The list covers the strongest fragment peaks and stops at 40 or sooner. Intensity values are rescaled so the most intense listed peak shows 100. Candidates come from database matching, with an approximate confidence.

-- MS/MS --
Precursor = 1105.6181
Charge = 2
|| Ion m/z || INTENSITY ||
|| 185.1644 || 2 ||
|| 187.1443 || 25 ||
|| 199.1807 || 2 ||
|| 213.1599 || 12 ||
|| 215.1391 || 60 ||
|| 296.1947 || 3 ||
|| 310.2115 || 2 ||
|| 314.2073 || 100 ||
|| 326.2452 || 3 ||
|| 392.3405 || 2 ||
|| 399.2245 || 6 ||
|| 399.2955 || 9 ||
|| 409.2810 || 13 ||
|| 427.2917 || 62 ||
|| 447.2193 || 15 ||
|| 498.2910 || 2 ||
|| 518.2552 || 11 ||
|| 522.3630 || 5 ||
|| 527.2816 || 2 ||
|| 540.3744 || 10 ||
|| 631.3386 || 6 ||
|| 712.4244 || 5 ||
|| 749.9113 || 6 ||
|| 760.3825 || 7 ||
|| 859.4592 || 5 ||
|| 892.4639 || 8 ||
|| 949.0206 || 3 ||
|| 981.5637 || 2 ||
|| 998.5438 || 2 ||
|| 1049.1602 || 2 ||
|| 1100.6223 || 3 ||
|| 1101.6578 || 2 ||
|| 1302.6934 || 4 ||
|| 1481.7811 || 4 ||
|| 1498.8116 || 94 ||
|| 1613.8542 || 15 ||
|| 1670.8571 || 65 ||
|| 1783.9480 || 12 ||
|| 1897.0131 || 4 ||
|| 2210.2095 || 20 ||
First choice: TIVLIGDPVSDKIVELAGNEK
Probability: 0.99
Formula: C98H168N24O33
Theoretical neutral mass: 2209.2206 Da
Cleavages seen: 13 of 20
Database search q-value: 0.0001
Protein: Putative UspA domain protein (NVIE_004120, A0A060HGX9)
Species: Nitrososphaera viennensis
Measured neutral mass: 2209.222 Da
Residues whose order the peaks leave open: T1-I2, P8-V9, S10-D11, K12-I13, G18-K21
Fragment assignments: 447.2193 y4; 518.2552 y5; 631.3386 y6; 760.3825 y7; 859.4592 y8; 1100.6223 y10; 1302.6934 y12; 1498.8116 y14; 749.9113 y14^2+; 1613.8542 y15; 1670.8571 y16; 1783.9480 y17; 892.4639 y17^2+; 1897.0131 y18; 949.0206 y18^2+; 998.5438 y19^2+; 215.1391 b2; 314.2073 b3; 427.2917 b4; 540.3744 b5; 712.4244 b7; 1481.7811 y14-17; 296.1947 b3-18; 409.2810 b4-18; 522.3630 b5-18; 187.1443 a2; 399.2955 a4; 185.1644 int IV-28; 213.1599 int IV; 326.2452 int IVL; 399.2245 int LIGD; 527.2816 int PVSDK

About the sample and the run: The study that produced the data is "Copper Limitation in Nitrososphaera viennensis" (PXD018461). Sample origin: Nitrososphaera viennensis EN76. Protease for the digest: trypsin. The instrument used was Q Exactive Plus. Multiply charged fragments may be listed at their singly charged m/z, since the data were charge-deconvoluted.